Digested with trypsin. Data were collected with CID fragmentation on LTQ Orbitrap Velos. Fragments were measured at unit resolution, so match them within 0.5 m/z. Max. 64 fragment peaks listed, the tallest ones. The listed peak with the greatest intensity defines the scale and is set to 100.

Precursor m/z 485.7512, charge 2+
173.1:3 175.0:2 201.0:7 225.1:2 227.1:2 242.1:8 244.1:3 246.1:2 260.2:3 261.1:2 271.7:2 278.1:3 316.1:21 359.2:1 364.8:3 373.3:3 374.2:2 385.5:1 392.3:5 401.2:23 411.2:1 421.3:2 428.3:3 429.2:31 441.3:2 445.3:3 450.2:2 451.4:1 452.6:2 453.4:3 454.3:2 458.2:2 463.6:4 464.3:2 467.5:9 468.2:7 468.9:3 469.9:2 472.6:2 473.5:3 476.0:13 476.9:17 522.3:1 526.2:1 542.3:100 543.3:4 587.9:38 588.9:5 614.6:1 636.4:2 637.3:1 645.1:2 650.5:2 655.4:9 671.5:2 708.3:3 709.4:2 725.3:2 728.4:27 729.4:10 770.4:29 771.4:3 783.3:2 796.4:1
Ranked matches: {"AEDLPAQAR": "confident, 99%"}
Molecular formula: C40H67N13O15 | Matched intensity: 57% | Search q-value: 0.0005 | Observed mass: 969.488 Da
Peak labels: a2 = 173.1; b2 = 201.0; y2 = 246.1; y5^2+ = 271.7; b3 = 316.1; a4 = 401.2; b4 = 429.2; y4 = 445.3; y8^2+ = 450.2; p-18^2+ = 476.9; y5 = 542.3; y5 13C = 543.3; y6 = 655.4; b7-17 = 708.3; b7-17 13C = 709.4; b7 = 725.3; y7 = 770.4; y7 13C = 771.4